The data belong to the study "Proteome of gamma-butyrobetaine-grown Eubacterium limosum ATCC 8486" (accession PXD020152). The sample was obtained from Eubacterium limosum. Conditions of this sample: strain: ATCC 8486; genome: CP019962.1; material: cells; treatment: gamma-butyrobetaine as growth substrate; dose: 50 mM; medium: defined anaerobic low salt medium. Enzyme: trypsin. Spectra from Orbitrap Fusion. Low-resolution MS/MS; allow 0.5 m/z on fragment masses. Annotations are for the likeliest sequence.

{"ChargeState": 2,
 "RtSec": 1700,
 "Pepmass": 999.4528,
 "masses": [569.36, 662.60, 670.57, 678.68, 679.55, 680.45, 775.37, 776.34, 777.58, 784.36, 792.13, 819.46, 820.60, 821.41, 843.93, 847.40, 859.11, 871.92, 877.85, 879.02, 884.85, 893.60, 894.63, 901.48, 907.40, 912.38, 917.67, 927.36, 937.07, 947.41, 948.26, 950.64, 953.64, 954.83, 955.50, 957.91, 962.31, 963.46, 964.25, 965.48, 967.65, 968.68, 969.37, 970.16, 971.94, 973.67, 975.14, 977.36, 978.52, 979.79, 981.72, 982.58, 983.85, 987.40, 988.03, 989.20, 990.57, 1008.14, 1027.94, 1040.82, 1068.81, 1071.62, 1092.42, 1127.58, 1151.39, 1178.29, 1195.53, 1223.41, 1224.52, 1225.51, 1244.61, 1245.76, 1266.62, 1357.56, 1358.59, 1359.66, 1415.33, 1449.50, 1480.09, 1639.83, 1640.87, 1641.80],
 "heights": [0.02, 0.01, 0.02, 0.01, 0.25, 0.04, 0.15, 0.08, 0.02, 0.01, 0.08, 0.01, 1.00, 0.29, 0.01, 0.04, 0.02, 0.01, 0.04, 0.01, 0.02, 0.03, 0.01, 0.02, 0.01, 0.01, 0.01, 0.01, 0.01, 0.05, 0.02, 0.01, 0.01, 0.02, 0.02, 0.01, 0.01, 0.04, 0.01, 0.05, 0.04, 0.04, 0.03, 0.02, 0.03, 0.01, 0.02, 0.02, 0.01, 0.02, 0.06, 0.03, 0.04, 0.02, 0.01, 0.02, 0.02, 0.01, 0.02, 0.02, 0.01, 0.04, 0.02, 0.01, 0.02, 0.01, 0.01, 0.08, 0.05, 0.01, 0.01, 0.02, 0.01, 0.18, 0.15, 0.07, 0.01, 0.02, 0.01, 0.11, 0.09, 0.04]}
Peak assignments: 775.37 (y7), 963.46 (y9 +GM), 893.60 (y16(2+)), 847.40 (b7), 1092.42 (b10 +STG), 1223.41 (b11 +M), 776.34 (y7+i), 1224.52 (b11+i)
Sequence: IVVLC[Carbamidomethyl]M[Oxidation]DSTGMPETSADR
Probability correct: 90%
Formula: C80H136N22O31S3; Calculated monoisotopic mass: 1996.8904 Da; Mass error: +0.3 ppm; Precursor neutral mass: 1996.891 Da